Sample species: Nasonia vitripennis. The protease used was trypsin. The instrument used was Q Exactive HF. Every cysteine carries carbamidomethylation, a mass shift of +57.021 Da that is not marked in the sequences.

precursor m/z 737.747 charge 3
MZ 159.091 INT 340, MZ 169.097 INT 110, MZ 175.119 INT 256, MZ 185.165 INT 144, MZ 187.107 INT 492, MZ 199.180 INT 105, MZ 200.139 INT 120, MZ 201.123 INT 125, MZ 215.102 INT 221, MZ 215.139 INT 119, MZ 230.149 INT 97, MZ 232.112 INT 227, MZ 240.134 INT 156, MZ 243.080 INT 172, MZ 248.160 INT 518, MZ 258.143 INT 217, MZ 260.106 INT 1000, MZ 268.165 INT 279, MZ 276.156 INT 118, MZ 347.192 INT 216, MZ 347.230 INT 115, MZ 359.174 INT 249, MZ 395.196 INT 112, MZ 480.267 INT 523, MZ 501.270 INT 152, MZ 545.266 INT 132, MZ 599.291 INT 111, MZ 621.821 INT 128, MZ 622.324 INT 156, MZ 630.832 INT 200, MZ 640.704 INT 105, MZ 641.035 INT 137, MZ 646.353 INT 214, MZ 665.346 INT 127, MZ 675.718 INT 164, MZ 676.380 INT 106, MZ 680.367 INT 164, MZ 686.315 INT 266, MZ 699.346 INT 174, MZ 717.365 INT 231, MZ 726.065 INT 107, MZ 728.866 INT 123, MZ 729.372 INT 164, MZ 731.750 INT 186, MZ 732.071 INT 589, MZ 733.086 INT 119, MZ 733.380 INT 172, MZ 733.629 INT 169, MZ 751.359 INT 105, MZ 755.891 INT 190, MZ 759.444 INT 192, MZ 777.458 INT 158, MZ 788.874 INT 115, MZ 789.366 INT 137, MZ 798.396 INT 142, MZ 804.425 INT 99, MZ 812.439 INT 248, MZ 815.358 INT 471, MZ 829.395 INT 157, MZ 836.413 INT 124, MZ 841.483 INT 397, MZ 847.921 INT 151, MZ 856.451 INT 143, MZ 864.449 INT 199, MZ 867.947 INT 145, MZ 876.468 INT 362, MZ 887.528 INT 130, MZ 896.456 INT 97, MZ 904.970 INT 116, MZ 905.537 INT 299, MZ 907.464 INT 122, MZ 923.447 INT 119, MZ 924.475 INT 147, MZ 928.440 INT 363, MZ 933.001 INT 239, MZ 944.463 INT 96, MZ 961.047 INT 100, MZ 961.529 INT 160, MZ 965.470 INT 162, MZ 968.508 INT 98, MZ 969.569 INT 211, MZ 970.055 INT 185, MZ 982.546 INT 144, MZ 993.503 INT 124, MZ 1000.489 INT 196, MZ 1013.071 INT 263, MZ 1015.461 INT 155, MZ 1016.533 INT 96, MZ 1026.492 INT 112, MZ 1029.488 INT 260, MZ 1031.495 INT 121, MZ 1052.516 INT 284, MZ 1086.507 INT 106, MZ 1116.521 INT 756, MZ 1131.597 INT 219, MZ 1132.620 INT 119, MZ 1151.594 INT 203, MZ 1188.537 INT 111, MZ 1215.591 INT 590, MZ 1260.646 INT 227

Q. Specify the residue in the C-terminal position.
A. K, lysine.

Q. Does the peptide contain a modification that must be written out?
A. No reportable modification.

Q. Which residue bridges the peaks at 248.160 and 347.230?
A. The peaks are 99.070 apart, matching valine (V) with residue mass 99.068.

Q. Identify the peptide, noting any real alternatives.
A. WSQKQERPVNGSLLQLVTK
Confidence in the match: confident, 99%

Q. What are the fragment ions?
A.
248.16,y2
347.23,y3
777.46,y14(2+)
841.48,y15(2+)
905.54,y16(2+)
969.57,y17(2+)
1013.07,y18(2+)
675.72,y18(3+)
699.35,b12(2+)
755.89,b13(2+)
812.44,b14(2+)
876.47,b15(2+)
933.00,b16(2+)
982.55,b17(2+)
230.15,y2-H2O
961.05,y17-NH3(2+)
867.95,b15-NH3(2+)
924.48,b16-NH3(2+)
731.75,parent-H2O(3+)
732.07,parent-NH3(3+)
240.13,internal GSL-H2O
258.14,internal GSL
159.09,Imm-W
Apparently also in the isolation window: VCVSTIESGFM(+15.99)TK, 2+, precursor 737.85. Ions: b2 260.11, b3 359.17, y3 395.20, y5 599.29, y6 686.32, y7 815.36, y8 928.44, y9 1029.49, y10 1116.52, y11 1215.59